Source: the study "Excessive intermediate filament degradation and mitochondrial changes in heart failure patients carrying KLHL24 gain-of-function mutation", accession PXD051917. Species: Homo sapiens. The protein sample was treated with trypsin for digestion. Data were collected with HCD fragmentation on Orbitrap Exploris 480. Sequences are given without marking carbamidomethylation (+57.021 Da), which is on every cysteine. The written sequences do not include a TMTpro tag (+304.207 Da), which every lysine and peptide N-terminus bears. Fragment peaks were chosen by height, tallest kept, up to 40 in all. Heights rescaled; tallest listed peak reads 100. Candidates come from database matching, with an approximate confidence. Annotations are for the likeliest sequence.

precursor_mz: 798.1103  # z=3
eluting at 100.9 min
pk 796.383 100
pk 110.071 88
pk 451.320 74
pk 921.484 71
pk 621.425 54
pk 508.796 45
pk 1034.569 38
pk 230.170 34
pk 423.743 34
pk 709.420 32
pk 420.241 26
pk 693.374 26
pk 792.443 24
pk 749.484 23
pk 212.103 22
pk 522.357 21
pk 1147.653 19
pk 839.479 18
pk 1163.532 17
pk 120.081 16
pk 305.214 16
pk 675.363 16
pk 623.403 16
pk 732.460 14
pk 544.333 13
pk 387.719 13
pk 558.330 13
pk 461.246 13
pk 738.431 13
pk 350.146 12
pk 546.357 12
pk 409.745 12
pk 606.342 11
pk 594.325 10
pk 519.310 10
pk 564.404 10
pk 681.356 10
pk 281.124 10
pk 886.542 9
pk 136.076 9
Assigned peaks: y1 +K (451.320), y2 +I (564.404), y3 +G (621.425), y4 +Q (749.484), y5 +H (886.542), b1 +D (420.241), b2 +V (519.310), b3 +S (606.342), b4 +S (693.374), b5 +V (792.443), b6 +E (921.484), b7 +L (1034.569), b8 +L (1147.653), y4-NH3 (732.460), b4-H2O (675.363), H immonium (110.071), tag ion (305.214)
Top candidate: DVSSVELLMNNHQGIK (very high)
PTMs: only the fixed ones; Elemental formula: C91[13C]14H176N24[15N]4O32S; Bond coverage: 13 of 15; Source protein: Spectrin beta chain, non-erythrocytic 1 (SPTBN1, Q01082); Neutral mass: 2391.309 Da; Residues whose order the peaks leave open: M9-N11
Apparently also in the isolation window: MSASDPNSSIFLTDTAK [z=3] - y2 (522.357), b3 (594.325), y3 (623.403), b4 (681.356), y4 (738.431), b5 (796.383), y5 (839.479)